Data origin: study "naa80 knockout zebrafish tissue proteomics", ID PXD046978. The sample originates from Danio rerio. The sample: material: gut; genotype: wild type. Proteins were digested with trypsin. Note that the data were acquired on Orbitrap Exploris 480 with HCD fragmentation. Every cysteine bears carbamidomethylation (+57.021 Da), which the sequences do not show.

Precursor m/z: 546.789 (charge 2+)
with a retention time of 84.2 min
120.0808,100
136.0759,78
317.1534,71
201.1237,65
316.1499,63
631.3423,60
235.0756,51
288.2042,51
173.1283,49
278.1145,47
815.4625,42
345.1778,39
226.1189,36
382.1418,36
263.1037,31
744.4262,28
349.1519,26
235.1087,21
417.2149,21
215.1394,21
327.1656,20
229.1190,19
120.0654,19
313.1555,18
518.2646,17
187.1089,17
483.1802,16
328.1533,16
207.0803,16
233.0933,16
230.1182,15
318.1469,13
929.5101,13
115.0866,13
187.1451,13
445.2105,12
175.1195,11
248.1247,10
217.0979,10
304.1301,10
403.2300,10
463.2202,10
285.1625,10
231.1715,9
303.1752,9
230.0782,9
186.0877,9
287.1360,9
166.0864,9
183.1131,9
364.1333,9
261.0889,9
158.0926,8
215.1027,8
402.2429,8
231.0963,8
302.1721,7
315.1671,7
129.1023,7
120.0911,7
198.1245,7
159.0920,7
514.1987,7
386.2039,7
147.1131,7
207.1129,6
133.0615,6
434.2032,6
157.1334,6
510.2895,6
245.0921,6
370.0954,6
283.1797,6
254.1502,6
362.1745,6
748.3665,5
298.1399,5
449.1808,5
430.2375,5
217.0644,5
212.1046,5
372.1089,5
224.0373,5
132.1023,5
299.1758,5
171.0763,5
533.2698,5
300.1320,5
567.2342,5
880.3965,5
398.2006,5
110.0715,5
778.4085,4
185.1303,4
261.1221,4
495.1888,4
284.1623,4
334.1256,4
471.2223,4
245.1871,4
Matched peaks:
136.0759  imm Y
158.0926  y1-NH3
175.1195  y1
261.0889  b2-NH3
278.1145  b2
288.2042  y2
349.1519  b3
386.2039  y3-NH3
403.2300  y3
445.2105  b4-NH3
631.3423  y5
744.4262  y6
815.4625  y7
929.5101  y8
ID: YNAILDDLR
Chance of being right: 0.99
Chemical formula: C48H77N13O16
Share of listed intensity explained: 25%
Bonds covered: 7 of 8
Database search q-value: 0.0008
Protein: Keratin, type I cytoskeletal 18b (krt18b, Q6PHE4)
Observed mass: 1091.563 Da
Residues the ladder does not order: L5-D6